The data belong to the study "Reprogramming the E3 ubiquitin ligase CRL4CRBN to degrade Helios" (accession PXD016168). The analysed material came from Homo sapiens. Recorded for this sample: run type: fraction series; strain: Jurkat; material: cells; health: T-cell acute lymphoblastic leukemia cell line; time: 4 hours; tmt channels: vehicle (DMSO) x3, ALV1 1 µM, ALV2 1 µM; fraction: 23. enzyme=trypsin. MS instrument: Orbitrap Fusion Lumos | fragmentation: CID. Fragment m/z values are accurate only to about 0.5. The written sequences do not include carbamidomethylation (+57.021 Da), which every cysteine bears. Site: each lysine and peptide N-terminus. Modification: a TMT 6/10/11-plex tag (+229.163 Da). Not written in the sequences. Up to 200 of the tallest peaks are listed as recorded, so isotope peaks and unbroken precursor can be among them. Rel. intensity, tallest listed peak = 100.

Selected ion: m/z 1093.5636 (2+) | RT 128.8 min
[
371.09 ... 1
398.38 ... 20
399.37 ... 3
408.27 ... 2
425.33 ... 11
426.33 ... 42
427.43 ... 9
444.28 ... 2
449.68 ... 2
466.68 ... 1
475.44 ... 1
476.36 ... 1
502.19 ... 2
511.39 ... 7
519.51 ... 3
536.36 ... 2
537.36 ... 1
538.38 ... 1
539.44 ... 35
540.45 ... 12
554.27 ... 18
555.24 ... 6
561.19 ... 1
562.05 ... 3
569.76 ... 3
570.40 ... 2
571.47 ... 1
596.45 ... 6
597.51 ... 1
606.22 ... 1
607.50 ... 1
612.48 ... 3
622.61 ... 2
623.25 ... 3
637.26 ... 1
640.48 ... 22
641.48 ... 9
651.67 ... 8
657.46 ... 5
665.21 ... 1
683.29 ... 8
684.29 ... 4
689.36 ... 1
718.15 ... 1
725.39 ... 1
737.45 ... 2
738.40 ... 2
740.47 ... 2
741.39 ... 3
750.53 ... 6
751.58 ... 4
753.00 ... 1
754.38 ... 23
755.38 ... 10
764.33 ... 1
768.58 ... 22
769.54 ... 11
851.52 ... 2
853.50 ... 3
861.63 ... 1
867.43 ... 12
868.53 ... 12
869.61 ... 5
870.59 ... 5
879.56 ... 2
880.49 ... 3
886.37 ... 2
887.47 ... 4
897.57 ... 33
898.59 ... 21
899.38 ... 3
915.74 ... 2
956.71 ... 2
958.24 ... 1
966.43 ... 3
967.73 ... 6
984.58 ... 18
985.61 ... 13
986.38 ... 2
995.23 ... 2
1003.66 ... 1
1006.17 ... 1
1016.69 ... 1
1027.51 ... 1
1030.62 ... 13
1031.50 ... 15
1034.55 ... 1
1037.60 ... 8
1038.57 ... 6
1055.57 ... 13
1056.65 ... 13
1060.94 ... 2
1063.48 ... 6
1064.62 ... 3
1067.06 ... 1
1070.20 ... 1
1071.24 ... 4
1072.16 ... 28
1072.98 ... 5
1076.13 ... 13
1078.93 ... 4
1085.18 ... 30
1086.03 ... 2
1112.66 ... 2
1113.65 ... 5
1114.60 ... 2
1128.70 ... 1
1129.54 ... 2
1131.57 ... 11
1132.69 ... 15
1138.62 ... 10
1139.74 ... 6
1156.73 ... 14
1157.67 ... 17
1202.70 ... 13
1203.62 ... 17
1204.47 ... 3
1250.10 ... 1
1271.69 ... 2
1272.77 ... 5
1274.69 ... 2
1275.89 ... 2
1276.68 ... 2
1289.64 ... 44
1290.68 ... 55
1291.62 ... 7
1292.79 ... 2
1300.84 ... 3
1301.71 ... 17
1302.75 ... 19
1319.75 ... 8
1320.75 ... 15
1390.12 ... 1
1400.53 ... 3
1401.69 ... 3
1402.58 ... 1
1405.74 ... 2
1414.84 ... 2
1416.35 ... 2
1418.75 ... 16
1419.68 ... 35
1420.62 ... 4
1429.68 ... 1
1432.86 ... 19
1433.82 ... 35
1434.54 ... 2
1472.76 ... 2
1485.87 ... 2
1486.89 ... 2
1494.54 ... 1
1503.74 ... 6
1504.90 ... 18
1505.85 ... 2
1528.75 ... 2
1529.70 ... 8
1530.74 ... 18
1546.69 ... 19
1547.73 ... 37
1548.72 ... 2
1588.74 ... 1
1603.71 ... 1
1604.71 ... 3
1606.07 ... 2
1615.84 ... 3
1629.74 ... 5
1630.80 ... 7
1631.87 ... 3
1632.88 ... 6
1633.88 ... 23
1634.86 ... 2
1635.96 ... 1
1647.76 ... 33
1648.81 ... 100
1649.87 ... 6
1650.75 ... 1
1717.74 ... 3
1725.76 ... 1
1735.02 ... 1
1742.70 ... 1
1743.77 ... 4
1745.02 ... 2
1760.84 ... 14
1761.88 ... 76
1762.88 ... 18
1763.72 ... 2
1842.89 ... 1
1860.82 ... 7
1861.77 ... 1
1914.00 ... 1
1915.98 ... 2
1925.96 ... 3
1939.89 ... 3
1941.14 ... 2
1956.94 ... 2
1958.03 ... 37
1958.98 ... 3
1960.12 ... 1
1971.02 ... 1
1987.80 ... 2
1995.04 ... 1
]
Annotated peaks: 425.33 (y3 +YSR), 554.27 (y4 +E), 683.29 (y5 +E), 754.38 (y6 +A), 867.43 (y7 +I), 1030.62 (y8 +Y), 1131.57 (y9 +T), 1202.70 (y10 +A), 1289.64 (y11 +S), 1418.75 (y12 +E), 1546.69 (y13 +Q), 1647.76 (y14 +T), 1760.84 (y15 +L), 426.33 (b2 +PV), 539.44 (b3 +L), 640.48 (b4 +T), 768.58 (b5 +Q), 897.57 (b6 +E), 984.58 (b7 +S), 1055.57 (b8 +A), 1156.73 (b9 +T), 1319.75 (b10 +Y), 1432.86 (b11 +I), 1632.88 (b13 +AE), 1761.88 (b14 +E), 536.36 (y4-H2O), 737.45 (y6-NH3), 1113.65 (y9-H2O), 1271.69 (y11-H2O), 1401.69 (y12-NH3), 1528.75 (y13-H2O), 1529.70 (y13-NH3), 1629.74 (y14-H2O), 1630.80 (y14-NH3), 750.53 (b5-H2O), 879.56 (b6-H2O), 880.49 (b6-NH3), 1037.60 (b8-H2O), 1138.62 (b9-H2O), 1301.71 (b10-H2O), 1302.75 (b10-NH3), 1414.84 (b11-H2O), 1485.87 (b12-H2O), 1615.84 (b13-NH3), 398.38 (a2), 511.39 (a3), 612.48 (a4), 740.47 (a5), 427.43 (b2 isotope), 540.45 (b3 isotope), 555.24 (y4 isotope), 641.48 (b4 isotope), 684.29 (y5 isotope), 755.38 (y6 isotope), 769.54 (b5 isotope), 898.59 (b6 isotope), 985.61 (b7 isotope), 1402.58 (y12-NH3 isotope), 1631.87 (y14-NH3 isotope), 1762.88 (b14 isotope)
Top hit: PVLTQESATYIAEEYSR (99%)
PTMs: only the fixed ones
Formula: C94[13C]4H153N22[15N]O33
Calculated monoisotopic mass: 2185.1106 Da
Precursor error: +1.0 ppm
Intensity explained: 49%
Bonds covered: 13 of 16
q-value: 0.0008
Source protein: DNA replication licensing factor MCM3 (MCM3, P25205)
Precursor neutral mass: 2185.113 Da